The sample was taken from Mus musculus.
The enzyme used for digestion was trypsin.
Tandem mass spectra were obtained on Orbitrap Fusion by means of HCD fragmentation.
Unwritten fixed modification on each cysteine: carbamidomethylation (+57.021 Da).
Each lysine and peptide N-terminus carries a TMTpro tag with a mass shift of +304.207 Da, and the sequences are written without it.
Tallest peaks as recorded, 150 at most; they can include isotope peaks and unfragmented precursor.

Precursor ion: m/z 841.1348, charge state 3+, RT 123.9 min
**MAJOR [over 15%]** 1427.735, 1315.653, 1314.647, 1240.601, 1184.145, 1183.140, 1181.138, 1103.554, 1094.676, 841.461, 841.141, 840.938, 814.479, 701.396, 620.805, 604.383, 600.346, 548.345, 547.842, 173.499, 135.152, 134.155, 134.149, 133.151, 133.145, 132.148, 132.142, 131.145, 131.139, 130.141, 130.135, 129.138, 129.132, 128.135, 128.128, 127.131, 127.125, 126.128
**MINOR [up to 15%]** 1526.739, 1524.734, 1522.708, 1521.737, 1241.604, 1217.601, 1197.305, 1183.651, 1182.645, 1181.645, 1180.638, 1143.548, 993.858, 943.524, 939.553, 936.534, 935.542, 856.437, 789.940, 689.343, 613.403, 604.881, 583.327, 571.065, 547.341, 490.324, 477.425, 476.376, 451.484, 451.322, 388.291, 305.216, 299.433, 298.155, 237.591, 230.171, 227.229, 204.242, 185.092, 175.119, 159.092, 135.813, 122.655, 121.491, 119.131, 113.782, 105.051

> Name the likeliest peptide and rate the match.
KLEDIPNCEITPVQTR
How sure: 0.99
Competing matches: none in contention

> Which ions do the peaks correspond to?
b4^2 547.842; reporter 131.145; reporter 133.151; reporter 128.128; reporter 132.148; reporter 130.135; parent^3 841.141; reporter 129.138; reporter 127.131; y11 1314.647; reporter 132.142; reporter 129.132; reporter 127.125; reporter 128.135; reporter 133.145; reporter 135.152; y11 13C 1315.653; reporter 134.155; reporter 131.139; reporter 134.149; reporter 130.141; b5^2 604.383; b4 1094.676; reporter 126.128; y6 701.396; y12 1427.735; b4^2 13C 548.345; y7 814.479; y9 1103.554; y5 600.346; y1 175.119; y10 1217.601; cleaved tag 305.216; y13-H2O 1524.734; y8 943.524; y5-NH3 583.327; b5^2 13C 604.881; b3^2 490.324; b8^2 789.940